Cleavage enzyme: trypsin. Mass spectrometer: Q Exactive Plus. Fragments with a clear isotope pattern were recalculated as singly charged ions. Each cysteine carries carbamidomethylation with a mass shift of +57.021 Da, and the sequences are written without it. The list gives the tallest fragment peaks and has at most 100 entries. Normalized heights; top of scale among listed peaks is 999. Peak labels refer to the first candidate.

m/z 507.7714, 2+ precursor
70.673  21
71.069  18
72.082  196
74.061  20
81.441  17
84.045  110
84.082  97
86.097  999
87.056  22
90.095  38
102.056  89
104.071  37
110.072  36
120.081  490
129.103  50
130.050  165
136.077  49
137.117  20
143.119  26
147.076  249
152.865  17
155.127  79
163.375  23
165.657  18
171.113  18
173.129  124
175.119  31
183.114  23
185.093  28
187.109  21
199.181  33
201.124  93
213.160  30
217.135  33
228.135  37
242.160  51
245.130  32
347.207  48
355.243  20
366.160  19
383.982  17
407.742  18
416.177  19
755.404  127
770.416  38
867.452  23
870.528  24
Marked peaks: 72.082 (imm V) | 86.097 (imm L/I) | 87.056 (imm N) | 120.081 (imm F) | 137.117 (y1-H2O) | 155.127 (y1) | 173.129 (IS-CO internal) | 183.114 (IS-H2O internal) | 185.093 (PS internal) | 201.124 (IS internal) | 217.135 (a2) | 242.160 (y2) | 245.130 (b2) | 355.243 (y3) | 416.177 (SNVD internal) | 770.416 (y7)
Putative IDs: {"FPSNVDISK[Label:13C(6)15N(2)]": "55%", "something unlisted": "45%"}